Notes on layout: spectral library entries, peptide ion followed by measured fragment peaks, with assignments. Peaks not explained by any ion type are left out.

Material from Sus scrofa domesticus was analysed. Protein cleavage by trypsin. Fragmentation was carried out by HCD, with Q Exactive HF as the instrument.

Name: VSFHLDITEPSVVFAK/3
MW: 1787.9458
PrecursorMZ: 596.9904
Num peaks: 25
129.103 174 y1-H2O
147.113 159 y1
159.113 129 a2
185.093 200 internal-PS
187.108 131 b2
218.150 208 y2
266.150 248 internal-PSV-H2O
284.161 331 internal-PSV
285.135 144 internal-FH
365.219 498 y3
366.177 198 internal-HLD
372.167 166 internal-SFH
374.223 611 y7++
383.228 220 internal-PSVV
443.240 202 a4
464.287 377 y4
471.237 234 b4
556.327 157 a5
563.361 190 y5
584.319 245 b5
650.388 495 y6
699.347 722 b6
747.440 999 y7
812.432 236 b7
895.468 279 b8-H2O
ID confidence: secure

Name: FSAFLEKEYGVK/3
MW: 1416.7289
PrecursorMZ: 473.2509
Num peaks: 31
120.081 999 Imm-F
129.102 97 y1-H2O
130.086 64 y1-NH3
131.082 49 internal-SA-CO
136.076 11 Imm-Y
147.113 80 y1
159.077 30 internal-SA
191.118 47 internal-AF-CO
207.113 81 a2
217.097 27 b2-H2O
219.113 35 internal-AF
233.165 43 internal-FL-CO
235.107 19 b2
246.181 12 y2
261.160 18 internal-FL
288.135 15 b3-H2O
303.203 23 y3
306.144 48 b3
466.266 49 y4
483.269 29 y8++
556.803 45 y9++
577.298 24 y5-H2O
592.322 26 y10++
595.307 28 y5
635.836 30 y11++
636.339 35 y11++ iso1
723.402 40 y6
834.435 17 y7-H2O
852.446 66 y7
965.531 51 y8
1112.601 14 y9
ID confidence: secure